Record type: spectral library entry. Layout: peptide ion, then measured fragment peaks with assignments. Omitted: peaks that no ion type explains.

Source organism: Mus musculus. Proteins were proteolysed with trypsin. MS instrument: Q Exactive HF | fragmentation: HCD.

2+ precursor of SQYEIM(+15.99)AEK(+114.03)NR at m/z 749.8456
101.071	8	immonium Q
102.055	7	immonium E
136.075	46	immonium Y
158.092	10	y1-NH3
175.119	29	y1
198.087	7	b2-H2O
199.071	16	b2-NH3
216.097	100	b2
289.161	8	y2
379.161	19	b3
508.202	12	b4
531.287	17	y3
660.328	22	y4
731.366	28	y5
814.402	33	y6-CH4SO
878.402	38	y6
927.489	31	y7-CH4SO
991.482	16	y7
1056.529	28	y8-CH4SO
1120.522	18	y8
1219.592	21	y9-CH4SO
1283.587	16	y9
Certainty: 90%